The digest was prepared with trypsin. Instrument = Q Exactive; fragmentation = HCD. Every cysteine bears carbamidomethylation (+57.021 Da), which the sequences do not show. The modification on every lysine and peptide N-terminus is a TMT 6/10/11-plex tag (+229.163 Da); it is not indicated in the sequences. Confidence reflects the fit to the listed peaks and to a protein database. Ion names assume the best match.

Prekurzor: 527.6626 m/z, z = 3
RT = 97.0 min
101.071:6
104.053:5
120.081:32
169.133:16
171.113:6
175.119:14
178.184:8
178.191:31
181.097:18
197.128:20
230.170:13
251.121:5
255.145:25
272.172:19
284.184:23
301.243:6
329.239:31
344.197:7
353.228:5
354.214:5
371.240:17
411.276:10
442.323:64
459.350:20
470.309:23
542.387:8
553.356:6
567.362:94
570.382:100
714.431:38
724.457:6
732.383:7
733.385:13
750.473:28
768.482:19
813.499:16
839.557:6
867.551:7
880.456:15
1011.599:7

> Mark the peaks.
* 101.071 = imm Q
* 120.081 = imm F
* 169.133 = int(PV-CO)
* 175.119 = y1
* 197.128 = int(PV)
* 230.170 = cleaved tag
* 255.145 = y2-NH3
* 272.172 = y2
* 284.184 = y5^2+
* 301.243 = a1
* 329.239 = b1
* 344.197 = int(VFP)
* 353.228 = y3-H2O
* 354.214 = y3-NH3
* 371.240 = y3
* 442.323 = b2
* 470.309 = y4
* 542.387 = a3
* 553.356 = b3-NH3
* 567.362 = y5
* 570.382 = b3
* 714.431 = y6
* 750.473 = b5-H2O
* 768.482 = b5
* 813.499 = y7
* 839.557 = a6
* 867.551 = b6
* 1011.599 = y9

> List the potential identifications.
VLQPTVFPVVPR
Posterior probability: 99%

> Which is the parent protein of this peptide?
Long-chain-fatty-acid--CoA ligase 1 (ACSL1, P33121), residues 357 to 368.